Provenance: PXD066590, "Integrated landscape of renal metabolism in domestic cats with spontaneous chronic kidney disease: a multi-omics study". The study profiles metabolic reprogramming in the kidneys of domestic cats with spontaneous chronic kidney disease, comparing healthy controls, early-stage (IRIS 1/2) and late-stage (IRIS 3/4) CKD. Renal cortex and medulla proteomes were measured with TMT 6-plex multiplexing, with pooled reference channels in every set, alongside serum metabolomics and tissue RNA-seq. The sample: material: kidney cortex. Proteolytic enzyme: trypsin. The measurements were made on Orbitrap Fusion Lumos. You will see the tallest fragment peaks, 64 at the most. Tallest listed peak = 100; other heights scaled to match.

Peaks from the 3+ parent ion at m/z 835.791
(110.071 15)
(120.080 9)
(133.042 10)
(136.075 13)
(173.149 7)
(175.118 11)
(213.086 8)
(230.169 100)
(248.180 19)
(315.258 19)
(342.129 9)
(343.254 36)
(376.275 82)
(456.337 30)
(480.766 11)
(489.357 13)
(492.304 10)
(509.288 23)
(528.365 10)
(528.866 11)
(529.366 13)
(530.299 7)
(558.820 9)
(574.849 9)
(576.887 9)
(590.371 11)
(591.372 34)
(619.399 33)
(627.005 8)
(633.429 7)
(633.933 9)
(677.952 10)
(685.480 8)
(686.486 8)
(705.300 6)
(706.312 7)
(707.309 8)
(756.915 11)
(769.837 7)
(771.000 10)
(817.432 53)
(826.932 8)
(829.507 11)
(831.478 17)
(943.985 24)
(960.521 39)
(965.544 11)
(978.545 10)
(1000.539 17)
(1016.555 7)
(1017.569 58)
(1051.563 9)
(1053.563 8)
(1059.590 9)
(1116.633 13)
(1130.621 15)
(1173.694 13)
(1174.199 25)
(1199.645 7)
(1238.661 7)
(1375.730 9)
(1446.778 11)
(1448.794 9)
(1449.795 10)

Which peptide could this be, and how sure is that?
(tmt)-ILYPDEVAC(cam)VVPEVC(cam)K(tmt)R - secure, 99%

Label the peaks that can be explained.
y1 (175.118) | y6 (1017.569) | y6++ (509.288) | y7 (1116.633) | y7++ (558.820) | y9 (1375.730) | y10 (1446.778) | y14++ (943.985) | b1 (343.254) | b2 (456.337) | b3 (619.399) | b5 (831.478) | b6 (960.521) | b7 (1059.590) | b8 (1130.621) | y6-NH3 (1000.539) | a1 (315.258) | int(PDE) (342.129) | Imm-C(cam) (133.042) | Imm-Y (136.075) | intact tag (230.169)